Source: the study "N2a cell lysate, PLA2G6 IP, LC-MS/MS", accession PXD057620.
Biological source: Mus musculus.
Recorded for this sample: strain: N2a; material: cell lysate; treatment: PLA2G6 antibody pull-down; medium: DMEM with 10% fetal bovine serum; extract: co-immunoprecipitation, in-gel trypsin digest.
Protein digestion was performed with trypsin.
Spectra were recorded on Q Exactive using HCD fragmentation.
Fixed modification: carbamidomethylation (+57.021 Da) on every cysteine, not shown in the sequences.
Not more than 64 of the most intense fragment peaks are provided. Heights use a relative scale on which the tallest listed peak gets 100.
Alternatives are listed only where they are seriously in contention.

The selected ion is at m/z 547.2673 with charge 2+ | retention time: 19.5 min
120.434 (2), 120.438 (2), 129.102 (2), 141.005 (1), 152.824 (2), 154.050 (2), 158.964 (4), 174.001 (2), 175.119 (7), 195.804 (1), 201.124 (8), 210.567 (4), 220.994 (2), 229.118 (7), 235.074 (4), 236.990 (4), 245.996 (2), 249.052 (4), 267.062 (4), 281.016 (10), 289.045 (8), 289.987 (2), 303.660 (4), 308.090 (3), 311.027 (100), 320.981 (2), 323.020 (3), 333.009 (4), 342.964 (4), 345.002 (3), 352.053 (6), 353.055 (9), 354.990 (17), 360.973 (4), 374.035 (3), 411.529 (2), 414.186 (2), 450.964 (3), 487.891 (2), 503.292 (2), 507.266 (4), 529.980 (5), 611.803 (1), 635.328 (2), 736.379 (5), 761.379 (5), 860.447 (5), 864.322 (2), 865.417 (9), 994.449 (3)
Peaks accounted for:
175.119  y1 +R
507.266  y4 +GFQ
635.328  y5 +Q
736.379  y6 +T
865.417  y7 +E
994.449  y8 +E
229.118  b2 +VE
201.124  a2
Match: VEETQGFQR
ID confidence: 0.90
Mods: none
Intensity explained: 15%
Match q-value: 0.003
Source protein: Plectin (Plec, Q9QXS1)
Residues: 2503-2511
Organism: Mus musculus
Observed mass: 1092.520 Da
Cleavage: one end was not made by the enzyme
Order not shown by the fragments: G6-Q8